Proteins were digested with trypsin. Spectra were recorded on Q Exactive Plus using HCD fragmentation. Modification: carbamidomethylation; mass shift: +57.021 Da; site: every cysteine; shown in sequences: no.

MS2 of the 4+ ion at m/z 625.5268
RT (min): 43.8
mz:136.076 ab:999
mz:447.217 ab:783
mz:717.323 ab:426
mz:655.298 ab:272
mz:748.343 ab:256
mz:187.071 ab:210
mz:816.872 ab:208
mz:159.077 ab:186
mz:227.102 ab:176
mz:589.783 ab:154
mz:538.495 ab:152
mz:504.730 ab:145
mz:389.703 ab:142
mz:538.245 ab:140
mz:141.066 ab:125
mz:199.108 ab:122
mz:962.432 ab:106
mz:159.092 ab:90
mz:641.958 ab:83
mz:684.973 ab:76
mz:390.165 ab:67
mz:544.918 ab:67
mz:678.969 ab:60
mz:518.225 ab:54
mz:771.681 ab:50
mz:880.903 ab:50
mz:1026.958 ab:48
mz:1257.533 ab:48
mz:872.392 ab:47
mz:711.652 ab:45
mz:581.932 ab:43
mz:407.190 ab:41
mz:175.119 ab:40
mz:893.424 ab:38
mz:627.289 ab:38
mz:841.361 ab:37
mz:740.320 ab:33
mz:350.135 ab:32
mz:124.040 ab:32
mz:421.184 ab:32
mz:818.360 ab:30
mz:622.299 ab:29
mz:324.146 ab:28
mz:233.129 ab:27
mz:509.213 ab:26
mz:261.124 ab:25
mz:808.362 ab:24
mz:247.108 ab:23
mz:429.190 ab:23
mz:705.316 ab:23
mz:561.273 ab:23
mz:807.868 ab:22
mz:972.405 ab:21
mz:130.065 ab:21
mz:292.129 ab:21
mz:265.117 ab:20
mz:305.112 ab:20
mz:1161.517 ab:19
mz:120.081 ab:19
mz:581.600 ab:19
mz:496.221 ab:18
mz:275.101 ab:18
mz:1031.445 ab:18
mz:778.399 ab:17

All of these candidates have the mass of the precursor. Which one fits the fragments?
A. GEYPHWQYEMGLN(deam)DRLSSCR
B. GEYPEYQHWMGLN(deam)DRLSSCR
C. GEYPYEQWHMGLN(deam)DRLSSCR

Best fit: B
Count the b and y ions that match: 17 for A, 23 for B and 20 for C.

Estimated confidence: 99%
Fragment matches:
mz,ion
136.076,Imm-Y
447.217,y7++
717.323,y17+++
655.298,y11++
748.343,y12++
187.071,b2
816.872,y13++
159.077,a2
227.102,internal PE
589.783,y10++
538.495,y17++++ isotope
504.730,y8++
389.703,y6++
538.245,y17++++
199.108,internal PE-CO
962.432,y15++
159.092,Imm-W
641.958,y15+++
684.973,y16+++
390.165,internal EYP
544.918,y13+++
518.225,internal PEYQ
771.681,y18+++
880.903,y14++
1026.958,y16++
872.392,y14-NH3++
175.119,y1
893.424,y7
841.361,internal PEYQHW
350.135,b3
622.299,y5
324.146,internal HW
233.129,internal YP-CO
509.213,y4
261.124,internal YP
808.362,y13-NH3++
429.190,internal YQH
561.273,y9++
807.868,y13-H2O++
292.129,internal YQ
496.221,y8-NH3++
778.399,y6